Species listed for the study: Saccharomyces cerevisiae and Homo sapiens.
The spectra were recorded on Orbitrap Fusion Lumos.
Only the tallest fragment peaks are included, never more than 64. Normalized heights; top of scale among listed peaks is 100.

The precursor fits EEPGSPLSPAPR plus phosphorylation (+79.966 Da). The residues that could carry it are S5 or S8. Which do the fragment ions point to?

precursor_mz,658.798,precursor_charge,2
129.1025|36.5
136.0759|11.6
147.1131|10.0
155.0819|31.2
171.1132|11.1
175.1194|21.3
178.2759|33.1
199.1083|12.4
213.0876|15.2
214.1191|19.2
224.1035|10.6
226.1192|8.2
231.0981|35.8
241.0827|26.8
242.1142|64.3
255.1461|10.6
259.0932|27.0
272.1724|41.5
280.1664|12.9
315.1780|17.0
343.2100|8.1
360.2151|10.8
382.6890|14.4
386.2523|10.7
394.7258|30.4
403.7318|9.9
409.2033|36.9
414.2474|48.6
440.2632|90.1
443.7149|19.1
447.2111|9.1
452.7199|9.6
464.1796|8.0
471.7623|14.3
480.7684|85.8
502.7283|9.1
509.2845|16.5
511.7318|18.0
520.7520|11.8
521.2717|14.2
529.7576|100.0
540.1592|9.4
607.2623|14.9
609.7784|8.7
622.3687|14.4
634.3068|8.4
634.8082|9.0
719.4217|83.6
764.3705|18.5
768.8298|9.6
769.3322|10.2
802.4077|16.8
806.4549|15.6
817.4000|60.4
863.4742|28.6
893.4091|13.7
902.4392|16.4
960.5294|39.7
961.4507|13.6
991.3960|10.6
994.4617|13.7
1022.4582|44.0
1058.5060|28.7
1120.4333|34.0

S8, not S5, is consistent with y7²⁺ at 409.2033, y5 at 607.2623 and y7 at 817.4000. The modified residue is S8: EEPGSPLS[Phospho]PAPR.

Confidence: very strong
Fragment annotation: 175.1194 -> y1 | 272.1724 -> y2 | 343.2100 -> y3 | 440.2632 -> y4 | 607.2623 -> y5 | 817.4000 -> y7 | 409.2033 -> y7²⁺ | 452.7199 -> y8²⁺ | 961.4507 -> y9 | 1058.5060 -> y10 | 529.7576 -> y10²⁺ | 259.0932 -> b2 | 255.1461 -> y2-NH3 | 509.2845 -> y5-H3PO4 | 622.3687 -> y6-H3PO4 | 719.4217 -> y7-H3PO4 | 360.2151 -> y7-H3PO4²⁺ | 806.4549 -> y8-H3PO4 | 403.7318 -> y8-H3PO4²⁺ | 443.7149 -> y8-H2O²⁺ | 863.4742 -> y9-H3PO4 | 960.5294 -> y10-H3PO4 | 480.7684 -> y10-H3PO4²⁺ | 520.7520 -> y10-H2O²⁺ | 241.0827 -> b2-H2O | 231.0981 -> a2 | 155.0819 -> int PG | 224.1035 -> int PGS-H2O | 242.1142 -> int PGS